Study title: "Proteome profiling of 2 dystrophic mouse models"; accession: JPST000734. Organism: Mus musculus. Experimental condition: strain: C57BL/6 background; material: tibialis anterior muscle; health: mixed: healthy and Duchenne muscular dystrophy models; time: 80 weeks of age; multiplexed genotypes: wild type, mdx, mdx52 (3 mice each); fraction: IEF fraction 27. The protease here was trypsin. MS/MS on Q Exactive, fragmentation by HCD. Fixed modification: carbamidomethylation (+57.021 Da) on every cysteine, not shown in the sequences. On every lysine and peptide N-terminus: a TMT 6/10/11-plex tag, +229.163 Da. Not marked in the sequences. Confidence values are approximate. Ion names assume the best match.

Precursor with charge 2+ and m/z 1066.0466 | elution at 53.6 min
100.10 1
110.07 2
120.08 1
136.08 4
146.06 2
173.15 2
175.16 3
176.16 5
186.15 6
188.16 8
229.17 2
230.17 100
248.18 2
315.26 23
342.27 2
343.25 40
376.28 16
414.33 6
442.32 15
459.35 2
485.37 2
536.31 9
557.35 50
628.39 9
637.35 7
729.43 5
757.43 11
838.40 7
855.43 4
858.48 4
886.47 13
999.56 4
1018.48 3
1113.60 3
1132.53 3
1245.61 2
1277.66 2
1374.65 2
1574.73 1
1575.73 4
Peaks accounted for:
imm(Y)	136.08
intact tag	230.17
a1	315.26
b1	343.25
y1	376.28
a2	414.33
b2	442.32
y2	536.31
b3	557.35
b4	628.39
y3	637.35
a5	729.43
b5	757.43
y4-NH3	838.40
y4	855.43
a6	858.48
b6	886.47
b7	999.56
y5	1018.48
b8	1113.60
y6	1132.53
y7	1245.61
y8	1374.65
y10	1574.73
Proposed sequence: LVDAEELNYW[Dioxidation]TCK
Confidence: strong, 90%
Close rivals: n/a
Modifications: dioxidation on W10; Calculated mass: 2130.0709 Da; Cleavages seen: 12 of 12; Measured neutral mass: 2130.079 Da; Order taken from the database: none